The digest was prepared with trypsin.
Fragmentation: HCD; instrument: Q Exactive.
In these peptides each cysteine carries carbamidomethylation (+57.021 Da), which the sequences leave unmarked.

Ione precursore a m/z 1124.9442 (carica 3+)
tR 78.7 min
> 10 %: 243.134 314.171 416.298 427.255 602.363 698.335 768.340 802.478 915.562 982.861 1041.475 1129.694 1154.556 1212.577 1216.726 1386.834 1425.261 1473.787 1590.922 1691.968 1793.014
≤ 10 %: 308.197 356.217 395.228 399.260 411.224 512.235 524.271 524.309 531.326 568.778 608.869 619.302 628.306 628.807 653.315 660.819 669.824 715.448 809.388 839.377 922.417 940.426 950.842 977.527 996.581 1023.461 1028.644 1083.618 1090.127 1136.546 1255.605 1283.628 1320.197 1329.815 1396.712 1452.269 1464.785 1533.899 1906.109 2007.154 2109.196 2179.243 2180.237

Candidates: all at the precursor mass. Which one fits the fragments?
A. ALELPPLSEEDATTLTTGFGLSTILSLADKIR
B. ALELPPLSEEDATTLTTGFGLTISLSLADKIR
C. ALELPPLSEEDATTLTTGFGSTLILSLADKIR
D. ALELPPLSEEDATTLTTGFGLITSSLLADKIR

Which one? A, ALELPPLSEEDATTLTTGFGLSTILSLADKIR. For the b and y ions, the match counts are 26 for A, 24 for B, 23 for C and 23 for D.

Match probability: 0.99
Ion assignments:
m/z 1473.787: y28²⁺
m/z 314.171: b3
m/z 1216.726: y11
m/z 915.562: y8
m/z 1386.834: y13
m/z 802.478: y7
m/z 416.298: y3
m/z 1793.014: y17
m/z 1425.261: y27²⁺
m/z 1590.922: y15
m/z 427.255: b4
m/z 1691.968: y16
m/z 1129.694: y10
m/z 602.363: y5
m/z 243.134: internal-LE
m/z 1028.644: y9
m/z 1464.785: y28-H2O²⁺
m/z 2180.237: y21 13C
m/z 653.315: internal-PPLSEE
m/z 308.197: internal-LPP
m/z 1320.197: y25²⁺
m/z 1533.899: y14
m/z 1906.109: y18
m/z 399.260: a4
m/z 2007.154: y19
m/z 715.448: y6
m/z 524.271: internal-PPLSE
m/z 395.228: internal-PPLS
m/z 1329.815: y12
m/z 531.326: y4
m/z 608.869: y11²⁺
m/z 524.309: b5
m/z 356.217: internal-LEL
m/z 1090.127: y21²⁺
m/z 2179.243: y21